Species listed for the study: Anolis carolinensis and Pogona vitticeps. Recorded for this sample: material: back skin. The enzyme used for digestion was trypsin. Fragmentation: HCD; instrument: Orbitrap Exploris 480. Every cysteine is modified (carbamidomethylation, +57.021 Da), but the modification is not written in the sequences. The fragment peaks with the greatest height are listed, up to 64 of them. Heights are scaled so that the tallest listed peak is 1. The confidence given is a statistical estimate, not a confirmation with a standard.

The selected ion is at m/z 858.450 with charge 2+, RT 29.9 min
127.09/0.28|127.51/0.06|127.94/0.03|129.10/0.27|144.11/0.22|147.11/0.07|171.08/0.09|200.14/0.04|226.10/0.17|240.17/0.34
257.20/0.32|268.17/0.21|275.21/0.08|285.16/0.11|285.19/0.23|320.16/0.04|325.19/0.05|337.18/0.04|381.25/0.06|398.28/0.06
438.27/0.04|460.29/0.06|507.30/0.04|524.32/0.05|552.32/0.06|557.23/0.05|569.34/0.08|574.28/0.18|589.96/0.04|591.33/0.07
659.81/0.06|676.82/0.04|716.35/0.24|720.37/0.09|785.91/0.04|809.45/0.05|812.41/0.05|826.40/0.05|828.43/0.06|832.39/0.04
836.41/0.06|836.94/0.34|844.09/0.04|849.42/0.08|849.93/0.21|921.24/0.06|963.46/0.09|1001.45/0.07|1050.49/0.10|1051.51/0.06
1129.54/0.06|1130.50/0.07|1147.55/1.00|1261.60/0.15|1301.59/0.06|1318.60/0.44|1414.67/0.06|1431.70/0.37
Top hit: K(+43.01)ILGNPSNEEMNAKK - toss-up; (+43.01)-KILGNPSNEEMNAKK - long shot
The fragments leave the site open.
Source protein: Calglandulin (MYL1, A0A6J0SRC1); Precursor neutral mass: 1714.885 Da
Peak labels, taking the likeliest candidate: 147.11 is y1 +K; 275.21 is y2 +K; 460.29 is y4 +NA; 591.33 is y5 +M; 720.37 is y6 +E; 849.42 is y7 +E; 963.46 is y8 +N; 1050.49 is y9 +S; 1147.55 is y10 +P; 574.28 is y10^2; 1261.60 is y11 +N; 1318.60 is y12 +G; 659.81 is y12^2; 1431.70 is y13 +L; 716.35 is y13^2; 285.19 is b2 +K(+43.01)I; 398.28 is b3 +L; 569.34 is b5 +GN; 129.10 is y1-H2O; 832.39 is y7-NH3; 1129.54 is y10-H2O; 1130.50 is y10-NH3; 1301.59 is y12-NH3; 1414.67 is y13-NH3; 268.17 is b2-NH3; 381.25 is b3-NH3; 438.27 is b4-NH3; 552.32 is b5-NH3; 676.82 is b12-H2O^2; 144.11 is a1; 257.20 is a2; 849.93 is precursor-NH3^2; 200.14 is int AK; 285.16 is int LGN; 557.23 is int PSNEE